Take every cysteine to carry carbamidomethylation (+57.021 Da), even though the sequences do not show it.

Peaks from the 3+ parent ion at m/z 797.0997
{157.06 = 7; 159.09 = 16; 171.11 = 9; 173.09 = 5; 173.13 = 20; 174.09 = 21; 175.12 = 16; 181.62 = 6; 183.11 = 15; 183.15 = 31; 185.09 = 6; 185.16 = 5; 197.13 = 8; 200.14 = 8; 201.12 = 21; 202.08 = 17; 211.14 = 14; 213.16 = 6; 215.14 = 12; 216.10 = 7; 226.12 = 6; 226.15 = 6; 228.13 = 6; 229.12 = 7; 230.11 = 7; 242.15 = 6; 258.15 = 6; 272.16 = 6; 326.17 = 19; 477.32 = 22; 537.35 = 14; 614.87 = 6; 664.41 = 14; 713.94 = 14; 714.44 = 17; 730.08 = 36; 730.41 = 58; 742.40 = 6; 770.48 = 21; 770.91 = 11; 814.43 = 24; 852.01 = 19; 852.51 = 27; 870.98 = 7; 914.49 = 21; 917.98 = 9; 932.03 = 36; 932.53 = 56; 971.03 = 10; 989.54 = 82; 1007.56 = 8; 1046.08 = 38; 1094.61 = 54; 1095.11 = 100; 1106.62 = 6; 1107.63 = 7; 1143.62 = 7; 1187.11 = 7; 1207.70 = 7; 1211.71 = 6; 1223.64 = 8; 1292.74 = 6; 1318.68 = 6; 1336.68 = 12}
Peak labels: y1 +R at 175.12 | y10++ at 614.87 | y11++ +V at 664.41 | y12++ +V at 713.94 | y13++ +L at 770.48 | y14++ +Y at 852.01 | y15++ +C at 932.03 | y16++ +D at 989.54 | y17++ +L at 1046.08 | y18++ +P at 1094.61 | y18+++ at 730.08 | b2 +NS at 202.08 | y10-NH3 at 1211.71 | a2 at 174.09 | PLD internal at 326.17 | y12++ M+1 at 714.44 | y18+++ M+1 at 730.41 | y14++ M+1 at 852.51 | y15++ M+1 at 932.53 | y18++ M+1 at 1095.11
Candidates:
* NSPLDCYLVVQRTTLVILER [99%]
Modifications: only the fixed ones; Bond coverage: 10 of 19; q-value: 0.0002; Protein: Importin subunit beta (Fs(2)Ket, O18388); Species: Drosophila melanogaster

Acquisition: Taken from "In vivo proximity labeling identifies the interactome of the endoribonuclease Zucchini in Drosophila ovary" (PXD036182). Biological source: Drosophila melanogaster. The sample: material: ovary; genotype: transgenic Zucchini-TurboID; treatment: bait: Zucchini-TurboID; extract: streptavidin-enriched biotinylated peptides. Digest: trypsin. The instrument was Orbitrap Eclipse, and the fragmentation method was HCD.